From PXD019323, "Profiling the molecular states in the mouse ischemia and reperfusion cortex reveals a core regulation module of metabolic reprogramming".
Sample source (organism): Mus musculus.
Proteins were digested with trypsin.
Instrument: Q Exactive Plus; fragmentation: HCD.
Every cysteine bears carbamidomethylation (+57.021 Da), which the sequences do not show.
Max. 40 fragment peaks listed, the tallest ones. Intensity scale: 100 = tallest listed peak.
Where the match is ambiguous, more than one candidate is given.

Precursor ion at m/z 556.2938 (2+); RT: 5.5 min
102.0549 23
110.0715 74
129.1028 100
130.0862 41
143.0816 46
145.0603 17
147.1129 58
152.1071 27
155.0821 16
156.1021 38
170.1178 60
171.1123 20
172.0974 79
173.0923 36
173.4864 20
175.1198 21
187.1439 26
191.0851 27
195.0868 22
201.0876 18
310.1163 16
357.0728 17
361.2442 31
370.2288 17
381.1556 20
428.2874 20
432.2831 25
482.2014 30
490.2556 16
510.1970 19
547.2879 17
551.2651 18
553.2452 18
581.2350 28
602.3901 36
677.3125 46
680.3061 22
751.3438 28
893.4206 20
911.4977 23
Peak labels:
* 147.1129 = y1 +K
* 361.2442 = y2 +K[hydroxyisobutyryl]
* 432.2831 = y3 +A
* 602.3901 = y5 +AV
* 370.2288 = y6 2+ +H
* 911.4977 = y8 +DG
* 201.0876 = b2 +AE
* 510.1970 = b5 +DGH
* 581.2350 = b6 +A
* 680.3061 = b7 +V
* 751.3438 = b8 +A
* 129.1028 = y1-H2O
* 130.0862 = y1-NH3
* 173.0923 = a2
* 482.2014 = a5
* 547.2879 = parent-H2O 2+
* 310.1163 = internal DGH
* 381.1556 = internal DGHA
* 102.0549 = immonium E
* 110.0715 = immonium H
Interpretation: AEDGHAVAK[hydroxyisobutyryl]K
Match confidence: 90%
Modifications: hydroxyisobutyrylation on K9
Formula: C47H78N14O17
Calculated mass: 1110.5669 Da
Precursor mass error: +5.5 ppm
Explained intensity: 53%
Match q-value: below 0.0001
Source protein: Lamin-B2 (Lmnb2, P21619)
Taxon: Mus musculus
Precursor neutral mass: 1110.573 Da